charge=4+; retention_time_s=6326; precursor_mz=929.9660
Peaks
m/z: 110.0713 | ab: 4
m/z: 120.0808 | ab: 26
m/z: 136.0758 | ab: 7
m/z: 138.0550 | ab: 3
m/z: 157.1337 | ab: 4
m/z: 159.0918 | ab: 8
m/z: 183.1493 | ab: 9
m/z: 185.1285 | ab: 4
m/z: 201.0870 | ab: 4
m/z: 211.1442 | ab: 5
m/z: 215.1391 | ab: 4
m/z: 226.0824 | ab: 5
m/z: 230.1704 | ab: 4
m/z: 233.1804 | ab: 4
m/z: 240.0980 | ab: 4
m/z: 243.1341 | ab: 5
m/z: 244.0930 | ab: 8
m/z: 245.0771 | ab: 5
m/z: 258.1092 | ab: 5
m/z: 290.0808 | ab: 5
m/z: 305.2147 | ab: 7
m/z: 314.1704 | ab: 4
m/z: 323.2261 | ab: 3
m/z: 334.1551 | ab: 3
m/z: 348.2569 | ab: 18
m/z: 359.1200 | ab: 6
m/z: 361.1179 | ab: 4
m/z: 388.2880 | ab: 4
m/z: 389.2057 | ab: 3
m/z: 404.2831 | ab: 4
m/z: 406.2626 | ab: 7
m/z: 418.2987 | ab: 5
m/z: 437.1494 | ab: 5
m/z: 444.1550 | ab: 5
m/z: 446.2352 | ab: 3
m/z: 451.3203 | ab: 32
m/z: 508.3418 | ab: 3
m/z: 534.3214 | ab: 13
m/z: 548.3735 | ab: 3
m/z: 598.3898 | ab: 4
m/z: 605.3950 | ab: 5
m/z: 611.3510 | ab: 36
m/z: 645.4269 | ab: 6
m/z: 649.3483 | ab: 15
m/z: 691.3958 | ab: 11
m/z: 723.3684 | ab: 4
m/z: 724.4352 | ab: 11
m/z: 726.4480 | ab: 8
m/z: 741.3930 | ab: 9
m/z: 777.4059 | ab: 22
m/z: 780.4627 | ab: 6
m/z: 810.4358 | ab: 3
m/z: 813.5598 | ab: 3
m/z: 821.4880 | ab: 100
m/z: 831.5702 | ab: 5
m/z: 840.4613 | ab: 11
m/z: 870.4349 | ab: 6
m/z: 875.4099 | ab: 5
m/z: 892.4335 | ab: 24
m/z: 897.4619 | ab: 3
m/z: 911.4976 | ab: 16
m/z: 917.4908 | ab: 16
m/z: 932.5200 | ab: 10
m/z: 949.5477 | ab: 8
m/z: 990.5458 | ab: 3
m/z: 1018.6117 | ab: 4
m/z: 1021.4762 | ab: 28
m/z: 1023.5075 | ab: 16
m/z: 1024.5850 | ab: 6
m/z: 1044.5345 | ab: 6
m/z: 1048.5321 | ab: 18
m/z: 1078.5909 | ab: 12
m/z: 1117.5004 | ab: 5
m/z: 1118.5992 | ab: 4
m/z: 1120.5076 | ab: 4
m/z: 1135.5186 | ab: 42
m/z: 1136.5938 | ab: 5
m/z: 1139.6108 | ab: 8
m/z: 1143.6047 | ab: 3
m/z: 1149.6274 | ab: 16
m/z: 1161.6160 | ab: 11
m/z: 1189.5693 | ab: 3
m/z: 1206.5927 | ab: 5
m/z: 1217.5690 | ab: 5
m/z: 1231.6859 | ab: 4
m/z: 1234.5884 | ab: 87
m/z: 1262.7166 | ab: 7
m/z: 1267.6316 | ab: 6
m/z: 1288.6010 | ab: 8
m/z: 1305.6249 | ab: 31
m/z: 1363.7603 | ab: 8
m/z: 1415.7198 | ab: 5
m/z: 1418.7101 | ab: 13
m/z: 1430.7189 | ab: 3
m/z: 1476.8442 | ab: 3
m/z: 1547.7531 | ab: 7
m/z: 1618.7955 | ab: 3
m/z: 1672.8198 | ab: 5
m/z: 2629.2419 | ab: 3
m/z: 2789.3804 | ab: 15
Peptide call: (+304.21)-TQDQDENVALEAC(+57.02)EFWLTLAEQPIC(+57.02)K(+304.21) 99%
Molecular formula: C150[13C]14H256N36[15N]4O53S2
Share of listed intensity explained: 68%
Bond coverage: 22 of 25
Observed mass: 3715.835 Da
Order not shown by the fragments: C13-W16
Fragment ions:
* 120.0808 = F immonium
* 157.1337 = int(AL-CO)
* 159.0918 = W immonium
* 183.1493 = int(PI-CO)
* 185.1285 = int(AL)
* 201.0870 = int(EA)
* 211.1442 = int(PI)
* 215.1391 = int(LT)
* 240.0980 = int(EQ-H2O)
* 243.1341 = int(LE)
* 244.0930 = int(QD)
* 245.0771 = int(DE)
* 258.1092 = int(EQ)
* 290.0808 = int(C(+57.02)E)
* 305.2147 = tag ion
* 314.1704 = int(ALE)
* 334.1551 = int(FW)
* 359.1200 = int(DQD)
* 361.1179 = int(EAC(+57.02))
* 406.2626 = b1+
* 437.1494 = int(C(+57.02)EF)
* 451.3203 = y1+
* 534.3214 = b2+
* 611.3510 = y2+
* 649.3483 = b3+
* 724.4352 = y3+
* 777.4059 = b4+
* 821.4880 = y4+
* 875.4099 = b5-NH3+
* 892.4335 = b5+
* 932.5200 = y5-NH3+
* 949.5477 = y5+
* 1021.4762 = b6+
* 1078.5909 = y6+
* 1117.5004 = b7-H2O+
* 1135.5186 = b7+
* 1149.6274 = y7+
* 1206.5927 = a8+
* 1217.5690 = b8-NH3+
* 1234.5884 = b8+
* 1262.7166 = y8+
* 1288.6010 = b9-NH3+
* 1305.6249 = b9+
* 1363.7603 = y9+
* 1418.7101 = b10+
* 1476.8442 = y10+
* 1547.7531 = b11+
* 1618.7955 = b12+

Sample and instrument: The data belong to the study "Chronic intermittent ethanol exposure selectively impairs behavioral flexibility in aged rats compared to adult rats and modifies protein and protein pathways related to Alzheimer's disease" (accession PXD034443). Taxon: Rattus norvegicus. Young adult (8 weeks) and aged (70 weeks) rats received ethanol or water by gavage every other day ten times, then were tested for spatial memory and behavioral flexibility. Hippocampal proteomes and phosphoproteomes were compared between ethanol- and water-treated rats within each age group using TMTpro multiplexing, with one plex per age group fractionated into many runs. Experimental condition: material: hippocampus; time: aged (70 weeks old at start); tmt mix: ethanol gavage and water gavage rats; fraction: 21. Proteins were cut into peptides with trypsin. Mass spectrometer: Q Exactive HF.